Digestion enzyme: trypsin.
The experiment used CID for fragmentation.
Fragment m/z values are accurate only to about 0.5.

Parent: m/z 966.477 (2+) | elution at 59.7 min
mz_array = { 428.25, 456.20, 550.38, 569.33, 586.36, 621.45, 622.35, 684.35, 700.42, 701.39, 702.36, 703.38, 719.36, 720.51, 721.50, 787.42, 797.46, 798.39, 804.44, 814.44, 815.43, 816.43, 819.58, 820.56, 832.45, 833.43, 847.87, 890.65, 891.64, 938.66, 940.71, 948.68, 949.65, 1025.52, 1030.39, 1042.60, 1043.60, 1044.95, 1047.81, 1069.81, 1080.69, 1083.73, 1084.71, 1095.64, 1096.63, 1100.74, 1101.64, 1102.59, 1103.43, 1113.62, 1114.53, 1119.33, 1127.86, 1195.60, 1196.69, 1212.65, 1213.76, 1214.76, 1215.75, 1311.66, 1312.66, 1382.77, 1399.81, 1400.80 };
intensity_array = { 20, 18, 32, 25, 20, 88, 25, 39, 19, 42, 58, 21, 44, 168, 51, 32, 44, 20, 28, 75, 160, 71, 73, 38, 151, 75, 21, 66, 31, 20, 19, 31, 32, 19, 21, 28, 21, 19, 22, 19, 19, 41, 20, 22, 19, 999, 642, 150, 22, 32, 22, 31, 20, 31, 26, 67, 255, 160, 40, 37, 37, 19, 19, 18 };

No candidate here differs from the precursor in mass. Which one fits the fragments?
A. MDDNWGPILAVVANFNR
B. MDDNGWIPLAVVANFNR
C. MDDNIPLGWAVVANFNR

It's B: MDDNGWIPLAVVANFNR. Totals of matched b and y ions: 13 for A, 16 for B and 10 for C.

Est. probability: 0.99
Marked peaks: y4 at 550.38, y5 at 621.45, y6 at 720.51, y7 at 819.58, y8 at 890.65, y10 at 1100.74, y11 at 1213.76, b6 at 719.36, b7 at 832.45, b9 at 1042.60, b10 at 1113.62, b11 at 1212.65, b12 at 1311.66, b13 at 1382.77, y10-NH3 at 1083.73, b6-H2O at 701.39, b6-NH3 at 702.36, b7-H2O at 814.44, b7-NH3 at 815.43, b9-NH3 at 1025.52, b10-H2O at 1095.64, b11-NH3 at 1195.60, a7 at 804.44, y5 13C at 622.35, y6 13C at 721.50, b7-NH3 13C at 816.43, y7 13C at 820.56, b7 13C at 833.43, y8 13C at 891.64, b9 13C at 1043.60, y10-NH3 13C at 1084.71, y10 13C at 1101.64, b10 13C at 1114.53, y11 13C at 1214.76, b12 13C at 1312.66